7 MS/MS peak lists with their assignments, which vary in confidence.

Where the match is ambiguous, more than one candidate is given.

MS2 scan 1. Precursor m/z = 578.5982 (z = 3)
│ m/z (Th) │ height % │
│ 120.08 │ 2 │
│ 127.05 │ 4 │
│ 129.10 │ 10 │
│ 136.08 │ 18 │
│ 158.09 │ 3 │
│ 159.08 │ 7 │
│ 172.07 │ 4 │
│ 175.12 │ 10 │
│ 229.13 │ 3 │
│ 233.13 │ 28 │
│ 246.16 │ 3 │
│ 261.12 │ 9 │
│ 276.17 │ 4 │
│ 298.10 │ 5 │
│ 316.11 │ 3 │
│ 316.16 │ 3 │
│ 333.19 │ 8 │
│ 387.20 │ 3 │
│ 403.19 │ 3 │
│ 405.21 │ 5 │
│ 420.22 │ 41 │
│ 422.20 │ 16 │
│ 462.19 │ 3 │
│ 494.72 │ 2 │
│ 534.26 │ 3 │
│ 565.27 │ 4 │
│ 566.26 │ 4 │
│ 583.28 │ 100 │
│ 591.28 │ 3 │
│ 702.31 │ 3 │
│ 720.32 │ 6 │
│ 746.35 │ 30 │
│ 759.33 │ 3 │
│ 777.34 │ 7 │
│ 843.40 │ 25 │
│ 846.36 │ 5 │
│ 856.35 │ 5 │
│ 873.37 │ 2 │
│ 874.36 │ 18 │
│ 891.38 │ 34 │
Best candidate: KFEEE(cam)GNPYYSSAR (0.40); KFEE(cam)EGNPYYSSAR (0.35)
The doubt is over which residue is modified.
Assigned peaks, taking the likeliest candidate: 120.08 [immonium F] | 136.08 [immonium Y] | 158.09 [y1-NH3] | 159.08 [internal SA] | 172.07 [internal GN] | 175.12 [y1] | 229.13 [y2-NH3] | 233.13 [internal PY-CO] | 246.16 [y2] | 261.12 [internal PY] | 276.17 [b2] | 298.10 [internal EE(cam)-H2O] | 316.11 [internal EE(cam)] | 316.16 [y3-NH3] | 333.19 [y3] | 387.20 [b3-H2O] | 403.19 [y4-NH3] | 405.21 [b3] | 420.22 [y4] | 422.20 [y7^2+] | 494.72 [b8^2+] | 534.26 [b4] | 565.27 [y5-H2O] | 566.26 [y5-NH3] | 583.28 [y5] | 702.31 [b5-H2O] | 720.32 [b5] | 746.35 [y6] | 759.33 [b6-H2O] | 777.34 [b6] | 843.40 [y7] | 873.37 [b7-H2O] | 874.36 [b7-NH3] | 891.38 [b7]

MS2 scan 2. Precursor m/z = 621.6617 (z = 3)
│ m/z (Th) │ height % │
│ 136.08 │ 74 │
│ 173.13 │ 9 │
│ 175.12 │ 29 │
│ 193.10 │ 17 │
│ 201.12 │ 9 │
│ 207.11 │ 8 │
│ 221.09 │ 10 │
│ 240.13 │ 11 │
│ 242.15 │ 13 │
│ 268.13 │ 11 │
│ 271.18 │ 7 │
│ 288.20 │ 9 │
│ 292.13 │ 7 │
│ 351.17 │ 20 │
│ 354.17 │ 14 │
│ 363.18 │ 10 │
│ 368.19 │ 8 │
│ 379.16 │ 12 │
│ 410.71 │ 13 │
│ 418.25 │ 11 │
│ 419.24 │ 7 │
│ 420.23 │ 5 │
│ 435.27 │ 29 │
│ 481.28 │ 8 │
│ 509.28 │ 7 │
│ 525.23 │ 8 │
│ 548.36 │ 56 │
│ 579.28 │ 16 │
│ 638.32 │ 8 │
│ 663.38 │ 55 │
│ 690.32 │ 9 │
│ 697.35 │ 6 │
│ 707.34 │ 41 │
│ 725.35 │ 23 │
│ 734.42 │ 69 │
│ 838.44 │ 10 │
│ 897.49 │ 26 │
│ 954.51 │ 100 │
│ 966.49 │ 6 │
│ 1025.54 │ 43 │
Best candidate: IQE(-h2o)GVESLAGYADIFLR (0.50); IQEGVE(-h2o)SLAGYADIFLR (0.25); IQEGVES(-h2o)LAGYADIFLR (0.10)
The doubt is over which residue is modified.
Assigned peaks, taking the likeliest candidate: 136.08 [immonium Y] | 173.13 [internal SL-CO] | 175.12 [y1] | 193.10 [internal GY-CO] | 201.12 [internal SL] | 221.09 [internal GY] | 242.15 [b2] | 268.13 [internal E(-h2o)GV] | 271.18 [y2-NH3] | 288.20 [y2] | 292.13 [internal AGY] | 418.25 [y3-NH3] | 435.27 [y3] | 481.28 [a5] | 509.28 [b5] | 548.36 [y4] | 638.32 [b6] | 663.38 [y5] | 697.35 [a7] | 707.34 [b7-H2O] | 725.35 [b7] | 734.42 [y6] | 838.44 [b8] | 897.49 [y7] | 954.51 [y8] | 966.49 [b10] | 1025.54 [y9]

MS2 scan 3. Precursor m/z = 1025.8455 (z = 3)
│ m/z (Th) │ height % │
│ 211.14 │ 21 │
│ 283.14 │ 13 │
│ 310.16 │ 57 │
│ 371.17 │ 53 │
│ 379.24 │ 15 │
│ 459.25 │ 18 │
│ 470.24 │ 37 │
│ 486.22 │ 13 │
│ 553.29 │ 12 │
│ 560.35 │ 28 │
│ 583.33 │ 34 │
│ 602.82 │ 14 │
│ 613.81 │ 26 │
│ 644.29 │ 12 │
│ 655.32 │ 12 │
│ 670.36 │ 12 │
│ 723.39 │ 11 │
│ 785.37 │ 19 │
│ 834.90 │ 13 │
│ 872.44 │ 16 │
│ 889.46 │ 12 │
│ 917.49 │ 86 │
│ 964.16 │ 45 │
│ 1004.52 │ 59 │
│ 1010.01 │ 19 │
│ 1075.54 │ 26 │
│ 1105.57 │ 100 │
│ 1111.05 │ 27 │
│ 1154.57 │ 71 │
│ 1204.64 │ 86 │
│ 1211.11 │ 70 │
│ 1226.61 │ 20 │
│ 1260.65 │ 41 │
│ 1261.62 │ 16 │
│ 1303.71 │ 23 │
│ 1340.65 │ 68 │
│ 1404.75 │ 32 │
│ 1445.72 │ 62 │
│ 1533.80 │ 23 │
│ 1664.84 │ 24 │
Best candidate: GQPLC(cam)VLSAMK(bio)METVVTSPMEGTVRK (0.90)
Assigned peaks: 211.14 [internal PL] | 283.14 [b3] | 371.17 [internal PLC(cam)] | 459.25 [y8^2+] | 470.24 [internal PLC(cam)V] | 486.22 [internal MK(bio)] | 553.29 [y10^2+] | 560.35 [y5] | 583.33 [internal PLC(cam)VL] | 602.82 [y11^2+] | 644.29 [internal SAMK(bio)] | 655.32 [b6] | 670.36 [internal PLC(cam)VLS] | 917.49 [y8] | 1004.52 [y9] | 1010.01 [y16^2+] | 1075.54 [y17^2+] | 1105.57 [y10] | 1111.05 [y18^2+] | 1154.57 [y19^2+] | 1204.64 [y11] | 1211.11 [y20^2+] | 1260.65 [y21^2+] | 1303.71 [y12] | 1340.65 [y22^2+] | 1404.75 [y13] | 1445.72 [y24^2+] | 1533.80 [y14] | 1664.84 [y15]

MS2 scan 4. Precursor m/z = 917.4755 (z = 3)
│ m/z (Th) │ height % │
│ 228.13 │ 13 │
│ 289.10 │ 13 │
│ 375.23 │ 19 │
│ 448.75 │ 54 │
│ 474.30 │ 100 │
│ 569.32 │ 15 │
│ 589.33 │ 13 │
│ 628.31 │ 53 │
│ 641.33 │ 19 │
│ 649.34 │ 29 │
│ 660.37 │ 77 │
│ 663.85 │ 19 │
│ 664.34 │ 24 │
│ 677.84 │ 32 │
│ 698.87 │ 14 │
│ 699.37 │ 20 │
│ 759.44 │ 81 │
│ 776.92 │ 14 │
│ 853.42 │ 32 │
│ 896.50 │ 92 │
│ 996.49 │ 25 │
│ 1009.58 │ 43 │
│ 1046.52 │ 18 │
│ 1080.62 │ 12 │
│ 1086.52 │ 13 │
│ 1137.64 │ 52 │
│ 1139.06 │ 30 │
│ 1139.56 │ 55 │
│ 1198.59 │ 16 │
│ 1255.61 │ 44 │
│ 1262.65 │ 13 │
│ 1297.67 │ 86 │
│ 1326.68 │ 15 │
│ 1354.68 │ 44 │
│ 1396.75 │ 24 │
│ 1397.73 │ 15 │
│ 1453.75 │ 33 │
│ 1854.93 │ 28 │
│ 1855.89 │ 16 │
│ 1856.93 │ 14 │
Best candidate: VQAE(cam)RPDTMLGVVC(cam)GALHVADVSLR (0.60); VQAERPD(cam)TMLGVVC(cam)GALHVADVSLR (0.05)
The doubt is over which residue is modified.
Assigned peaks, taking the likeliest candidate: 228.13 [b2] | 289.10 [internal C(cam)GA] | 375.23 [y3] | 448.75 [y8^2+] | 474.30 [y4] | 569.32 [y11^2+] | 589.33 [y5] | 628.31 [b11^2+] | 641.33 [b5] | 649.34 [y12^2+] | 660.37 [y6] | 677.84 [b12^2+] | 698.87 [y13^2+] | 759.44 [y7] | 776.92 [y15^2+] | 853.42 [b7] | 896.50 [y8] | 996.49 [b18^2+] | 1009.58 [y9] | 1080.62 [y10] | 1137.64 [y11] | 1139.06 [b21^2+] | 1139.56 [b21^2+ isotope] | 1198.59 [b10] | 1255.61 [b11] | 1297.67 [y12] | 1326.68 [a12] | 1354.68 [b12] | 1396.75 [y13] | 1453.75 [b13] | 1854.93 [b17]

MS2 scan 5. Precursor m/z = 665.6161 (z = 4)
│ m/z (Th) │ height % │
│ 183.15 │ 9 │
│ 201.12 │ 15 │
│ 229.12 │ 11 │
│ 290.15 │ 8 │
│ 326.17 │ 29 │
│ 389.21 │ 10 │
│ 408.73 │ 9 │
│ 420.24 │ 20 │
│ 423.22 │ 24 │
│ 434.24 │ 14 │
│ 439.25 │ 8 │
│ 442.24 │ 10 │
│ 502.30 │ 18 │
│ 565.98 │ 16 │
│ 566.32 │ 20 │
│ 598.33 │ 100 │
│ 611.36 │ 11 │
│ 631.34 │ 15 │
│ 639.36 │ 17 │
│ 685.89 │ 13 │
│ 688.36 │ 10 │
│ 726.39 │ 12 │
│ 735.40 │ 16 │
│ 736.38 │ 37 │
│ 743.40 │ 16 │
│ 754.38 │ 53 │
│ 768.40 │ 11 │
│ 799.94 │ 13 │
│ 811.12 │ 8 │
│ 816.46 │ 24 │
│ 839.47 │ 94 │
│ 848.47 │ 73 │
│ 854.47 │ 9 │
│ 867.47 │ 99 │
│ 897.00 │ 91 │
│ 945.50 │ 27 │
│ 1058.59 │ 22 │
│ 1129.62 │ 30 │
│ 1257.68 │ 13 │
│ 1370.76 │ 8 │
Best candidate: VEGRPGASLPPLDLQALEK(cam)ELVDR (0.40); VEGRPGASLPPLDLQALEKE(cam)LVDR (0.35)
The doubt is over which residue is modified.
Assigned peaks, taking the likeliest candidate: 201.12 [a2] | 229.12 [b2] | 290.15 [y2] | 326.17 [internal PLD] | 389.21 [y3] | 408.73 [y6^2+] | 423.22 [internal PPLD] | 434.24 [b9^2+] | 439.25 [internal PLDL] | 442.24 [b4] | 502.30 [y4] | 565.98 [y14^3+] | 566.32 [y14^3+ isotope] | 598.33 [y15^3+] | 631.34 [y5] | 685.89 [y11^2+] | 726.39 [a8] | 736.38 [b8-H2O] | 743.40 [y12^2+] | 754.38 [b8] | 799.94 [y13^2+] | 811.12 [y22^3+] | 816.46 [y6] | 839.47 [a9] | 848.47 [y14^2+] | 867.47 [b9] | 897.00 [y15^2+] | 945.50 [y7] | 1058.59 [y8] | 1129.62 [y9] | 1257.68 [y10] | 1370.76 [y11]

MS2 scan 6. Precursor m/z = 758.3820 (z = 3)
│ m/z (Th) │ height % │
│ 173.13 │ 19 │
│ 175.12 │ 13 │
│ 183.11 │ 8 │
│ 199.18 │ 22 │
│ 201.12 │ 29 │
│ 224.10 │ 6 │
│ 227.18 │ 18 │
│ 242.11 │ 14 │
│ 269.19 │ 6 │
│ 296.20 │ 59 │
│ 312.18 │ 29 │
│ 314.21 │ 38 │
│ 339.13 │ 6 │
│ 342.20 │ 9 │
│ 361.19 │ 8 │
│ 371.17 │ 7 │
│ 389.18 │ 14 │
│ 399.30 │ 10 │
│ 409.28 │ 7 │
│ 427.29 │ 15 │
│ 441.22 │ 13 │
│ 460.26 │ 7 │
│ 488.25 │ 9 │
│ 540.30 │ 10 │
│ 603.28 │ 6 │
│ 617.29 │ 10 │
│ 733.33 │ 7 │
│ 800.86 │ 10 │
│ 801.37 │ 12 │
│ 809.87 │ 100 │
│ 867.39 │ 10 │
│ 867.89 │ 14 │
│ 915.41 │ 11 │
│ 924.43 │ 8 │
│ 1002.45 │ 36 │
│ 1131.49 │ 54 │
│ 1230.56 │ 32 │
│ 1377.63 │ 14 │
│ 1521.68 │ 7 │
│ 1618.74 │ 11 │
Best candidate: ISLLLDPGSFVESD(-h2o)MFVEHR (0.85)
Assigned peaks: 173.13 [a2] | 175.12 [y1] | 183.11 [b2-H2O] | 199.18 [internal LL-CO] | 201.12 [b2] | 224.10 [internal PGS-H2O] | 227.18 [internal LL] | 242.11 [internal PGS] | 296.20 [b3-H2O] | 312.18 [y2] | 314.21 [b3] | 342.20 [internal LLD] | 389.18 [internal PGSF] | 399.30 [a4] | 409.28 [b4-H2O] | 427.29 [b4] | 441.22 [y3] | 488.25 [internal PGSFV] | 617.29 [internal PGSFVE] | 800.86 [y14-H2O^2+] | 801.37 [y6-NH3] | 809.87 [y14^2+] | 867.39 [y15^2+] | 867.89 [y15^2+ isotope] | 915.41 [y7] | 1002.45 [y8] | 1131.49 [y9] | 1230.56 [y10] | 1377.63 [y11] | 1521.68 [y13] | 1618.74 [y14]

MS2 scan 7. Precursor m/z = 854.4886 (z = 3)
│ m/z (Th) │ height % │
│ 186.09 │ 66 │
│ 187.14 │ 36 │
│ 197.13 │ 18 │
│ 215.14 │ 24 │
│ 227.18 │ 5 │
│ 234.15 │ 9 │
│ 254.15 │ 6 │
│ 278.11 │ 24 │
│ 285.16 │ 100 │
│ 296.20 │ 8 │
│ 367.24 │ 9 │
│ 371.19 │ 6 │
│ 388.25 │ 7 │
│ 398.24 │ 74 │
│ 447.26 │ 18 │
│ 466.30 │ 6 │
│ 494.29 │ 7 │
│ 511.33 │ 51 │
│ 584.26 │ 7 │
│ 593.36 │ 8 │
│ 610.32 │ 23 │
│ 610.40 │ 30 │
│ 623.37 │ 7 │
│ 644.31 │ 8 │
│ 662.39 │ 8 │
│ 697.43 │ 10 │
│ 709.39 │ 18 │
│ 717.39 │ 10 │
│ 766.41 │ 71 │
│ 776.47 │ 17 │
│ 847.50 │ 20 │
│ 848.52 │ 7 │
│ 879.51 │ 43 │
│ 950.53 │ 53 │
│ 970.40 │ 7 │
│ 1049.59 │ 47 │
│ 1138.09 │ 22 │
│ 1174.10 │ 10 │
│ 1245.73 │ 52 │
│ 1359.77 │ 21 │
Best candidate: (cam)-GAVILVSSIAAYNPVVALGVYNVSK (0.75)
Assigned peaks: 186.09 [b2] | 197.13 [internal PV] | 227.18 [internal IL] | 234.15 [y2] | 278.11 [internal YN] | 285.16 [b3] | 296.20 [internal PVV] | 367.24 [internal PVVA] | 398.24 [b4] | 447.26 [y4] | 511.33 [b5] | 610.32 [y5] | 610.40 [b6] | 623.37 [y12^2+] | 697.43 [b7] | 709.39 [y6] | 766.41 [y7] | 879.51 [y8] | 950.53 [y9] | 1049.59 [y10] | 1245.73 [y12] | 1359.77 [y13]

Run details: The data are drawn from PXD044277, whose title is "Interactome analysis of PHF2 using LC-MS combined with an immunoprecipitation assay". Organism: Homo sapiens. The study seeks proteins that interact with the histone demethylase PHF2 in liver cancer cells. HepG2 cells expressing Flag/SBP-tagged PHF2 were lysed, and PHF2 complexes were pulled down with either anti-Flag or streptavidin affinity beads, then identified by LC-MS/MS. Experimental condition: strain: HepG2; material: cells; genotype: overexpression of Flag/SBP-tagged PHF2; extract: streptavidin affinity pull-down; treatment: bait: Flag/SBP-PHF2. The proteins underwent trypsin digestion. Instrument: Q Exactive, HCD.